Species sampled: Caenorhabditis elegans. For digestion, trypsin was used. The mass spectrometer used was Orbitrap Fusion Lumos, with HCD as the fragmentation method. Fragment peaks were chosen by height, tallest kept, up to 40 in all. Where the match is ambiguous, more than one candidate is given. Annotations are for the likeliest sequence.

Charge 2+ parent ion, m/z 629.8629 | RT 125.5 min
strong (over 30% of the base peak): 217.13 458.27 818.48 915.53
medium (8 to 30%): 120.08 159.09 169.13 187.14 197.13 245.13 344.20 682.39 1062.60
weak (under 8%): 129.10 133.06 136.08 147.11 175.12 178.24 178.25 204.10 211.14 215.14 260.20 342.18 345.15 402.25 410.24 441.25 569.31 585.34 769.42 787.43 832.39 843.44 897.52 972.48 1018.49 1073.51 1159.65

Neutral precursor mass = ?
By the relation M = (m/z − 1.00728) × 2, M is 1257.711 Da.

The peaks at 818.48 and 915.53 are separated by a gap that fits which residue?
The peaks are 97.05 apart, matching proline (P) with residue mass 97.05.

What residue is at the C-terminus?
K (lysine).

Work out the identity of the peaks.
147.11 y1; 818.48 y7; 915.53 y8; 458.27 y8^2+; 1062.60 y9; 1159.65 y10; 197.13 b2; 344.20 b3; 441.25 b4; 129.10 y1-18; 897.52 y8-18; 169.13 a2; 217.13 int(PF-28); 245.13 int(PF); 569.31 int(PPFVQ); 585.34 int(PFVQI); 682.39 int(PPFVQI); 120.08 Imm-F

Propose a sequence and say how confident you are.
VPFPPFVQISK (99%)

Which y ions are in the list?
y1, y7, y8, y9 and y10.

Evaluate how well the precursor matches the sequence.
We calculate m/z 629.8633, so the error is -0.7 ppm.

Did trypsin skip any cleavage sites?
No missed sites.